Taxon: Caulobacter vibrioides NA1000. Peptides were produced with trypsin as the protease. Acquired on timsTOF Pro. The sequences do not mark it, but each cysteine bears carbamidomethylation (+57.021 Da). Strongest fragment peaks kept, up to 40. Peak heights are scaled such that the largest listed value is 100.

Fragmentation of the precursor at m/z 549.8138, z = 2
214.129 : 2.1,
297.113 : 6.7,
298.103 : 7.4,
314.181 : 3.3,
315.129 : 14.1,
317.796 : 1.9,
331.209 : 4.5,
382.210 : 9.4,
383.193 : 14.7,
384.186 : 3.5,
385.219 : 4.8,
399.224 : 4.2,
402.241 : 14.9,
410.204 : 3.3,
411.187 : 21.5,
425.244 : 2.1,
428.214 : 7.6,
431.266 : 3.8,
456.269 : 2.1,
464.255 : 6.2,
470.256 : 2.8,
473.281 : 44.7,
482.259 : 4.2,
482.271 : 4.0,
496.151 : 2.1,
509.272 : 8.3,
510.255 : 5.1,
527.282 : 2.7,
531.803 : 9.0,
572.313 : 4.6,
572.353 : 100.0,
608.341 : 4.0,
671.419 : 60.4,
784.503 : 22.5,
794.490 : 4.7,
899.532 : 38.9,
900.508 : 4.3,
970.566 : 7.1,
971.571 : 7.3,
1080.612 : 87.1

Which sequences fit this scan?
QADIVVAAVGR
Confidence: very high
Other candidates: -

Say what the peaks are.
- 214.13: y2-H2O+
- 298.10: b3-NH3+
- 314.18: y3-NH3+
- 315.13: b3+
- 331.21: y3+
- 385.22: y4-NH3+
- 399.22: ADIV internal
- 410.20: b4-H2O+
- 411.19: b4-NH3+
- 428.21: b4+
- 473.28: y5+
- 509.27: b5-H2O+
- 510.26: b5-NH3+
- 527.28: b5+
- 572.35: y6+
- 608.34: b6-H2O+
- 671.42: y7+
- 784.50: y8+
- 899.53: y9+
- 970.57: y10+
- 971.57: y10+ M+1

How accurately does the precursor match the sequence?
With a calculated m/z of 549.8169, the error comes to -5.7 ppm.